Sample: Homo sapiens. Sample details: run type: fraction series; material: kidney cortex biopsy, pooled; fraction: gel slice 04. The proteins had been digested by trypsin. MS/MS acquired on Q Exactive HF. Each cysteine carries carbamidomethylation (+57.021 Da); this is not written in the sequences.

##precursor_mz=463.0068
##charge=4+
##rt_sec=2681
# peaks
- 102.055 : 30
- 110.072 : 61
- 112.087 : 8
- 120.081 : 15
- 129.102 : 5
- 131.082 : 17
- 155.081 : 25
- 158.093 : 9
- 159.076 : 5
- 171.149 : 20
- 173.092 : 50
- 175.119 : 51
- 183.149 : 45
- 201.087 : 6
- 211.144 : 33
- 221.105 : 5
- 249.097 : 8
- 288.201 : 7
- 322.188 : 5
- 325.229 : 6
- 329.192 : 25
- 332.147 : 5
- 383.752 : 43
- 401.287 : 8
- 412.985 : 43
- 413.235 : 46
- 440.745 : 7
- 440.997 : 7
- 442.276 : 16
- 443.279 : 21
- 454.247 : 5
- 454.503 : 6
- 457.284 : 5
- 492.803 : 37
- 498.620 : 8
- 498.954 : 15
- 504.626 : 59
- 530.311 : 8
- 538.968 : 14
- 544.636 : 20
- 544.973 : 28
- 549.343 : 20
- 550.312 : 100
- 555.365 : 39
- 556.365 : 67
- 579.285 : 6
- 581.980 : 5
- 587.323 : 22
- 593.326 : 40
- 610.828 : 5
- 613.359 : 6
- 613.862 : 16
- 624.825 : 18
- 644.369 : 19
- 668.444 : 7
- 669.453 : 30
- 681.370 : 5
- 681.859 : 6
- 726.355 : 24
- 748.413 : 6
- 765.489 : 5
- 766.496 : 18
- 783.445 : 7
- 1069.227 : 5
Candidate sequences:
1) AEHERELALRNELIR (very high, 99%)
Modified residues: none | Elemental formula: C78H133N27O25 | Monoisotopic mass: 1847.9966 Da | Precursor mass error: +0.8 ppm | Intensity explained: 47% | Cleavages seen: 11 of 14 | Taxon: Homo sapiens | Stretches of unproven order: E4-R5, L9-R10, N11-E12
Matched peaks: imm. E (102.06) | imm. H (110.07) | imm. R-NH3 (112.09) | y1-NH3 (158.09) | a2 (173.09) | y1 (175.12) | b2 (201.09) | y2 (288.20) | y3 (401.29) | y13 4+ (412.99) | y13 4+ iso1 (413.24) | y7 2+ (457.28) | y8 2+ (492.80) | y12 3+ (504.63) | y9 2+ (549.34) | y13 3+ (550.31) | y14 3+ (593.33) | y10 2+ (613.86) | y5 (644.37) | y6-NH3 (783.45)
Apparently also in the isolation window: SAPLLLPGR, 2+, precursor 462.29. Ions: b2 (159.08) | y3 (329.19) | y4 (442.28) | y5 (555.37) | y6 (668.44)